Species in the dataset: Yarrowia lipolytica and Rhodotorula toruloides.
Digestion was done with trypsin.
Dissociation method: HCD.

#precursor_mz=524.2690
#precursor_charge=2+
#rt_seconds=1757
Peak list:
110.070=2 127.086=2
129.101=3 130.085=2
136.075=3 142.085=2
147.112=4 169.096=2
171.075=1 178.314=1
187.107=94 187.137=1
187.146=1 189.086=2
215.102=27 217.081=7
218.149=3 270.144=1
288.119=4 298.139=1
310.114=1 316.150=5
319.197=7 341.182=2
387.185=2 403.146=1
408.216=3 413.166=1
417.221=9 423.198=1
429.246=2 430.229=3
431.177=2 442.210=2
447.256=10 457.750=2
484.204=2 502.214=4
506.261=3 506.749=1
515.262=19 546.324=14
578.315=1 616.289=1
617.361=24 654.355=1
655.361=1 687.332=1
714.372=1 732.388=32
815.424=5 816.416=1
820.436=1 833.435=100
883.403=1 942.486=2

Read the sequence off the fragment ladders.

With m/z 524.2690 and charge 2+, the precursor has a neutral mass of 1046.523 Da.

y fragments, read from the C-terminus, starting with one water and one proton (19.018):
y1 147.112: +128.094 = K
y2 218.149: +71.037 = A
y3 319.197: +101.048 = T
y4 447.256: +128.059 = Q
y5 546.324: +99.068 = V
y6 617.361: +71.037 = A
y7 732.388: +115.027 = D
y8 833.435: +101.047 = T
Beyond the last y ion, up to the whole peptide (MH+): 214.10 = a gap that fits D + V (order open)

b ladder (N-terminus first), start = proton (1.007):
b2 215.102: +214.095 = a gap that fits D + V (order open)
b3 316.150: +101.048 = T
b4 431.177: +115.027 = D
b5 502.214: +71.037 = A

Result: [gap 214.095]TDAVQTAK, incomplete where a mass is shown.

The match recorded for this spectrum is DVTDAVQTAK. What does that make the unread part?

214.095 = DV (calculated 214.095)
Its calculated mass is 1046.524 Da, and the precursor gives 1046.523.

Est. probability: 0.99
What each peak is:
- y8, 833.435
- a2, 187.107
- y7, 732.388
- b2, 215.102
- y6, 617.361
- precursor-H2O(2+), 515.262
- y5, 546.324
- y4, 447.256
- y8(2+), 417.221
- int. TD, 217.081
- y3, 319.197
- b3, 316.150
- y8-H2O, 815.424
- int. TDA, 288.119
- y1, 147.112
- b5, 502.214
- y2, 218.149
- y4-NH3, 430.229
- y8-H2O(2+), 408.216
- y1-H2O, 129.101
- y4-H2O, 429.246
- b4, 431.177
- int. TD-CO, 189.086
- int. VTDA, 387.185
- y1-NH3, 130.085
- b5-H2O, 484.204
- y9-H2O(2+), 457.750
- b3-H2O, 298.139
- y8-NH3, 816.416
- y7-H2O, 714.372
- b4-H2O, 413.166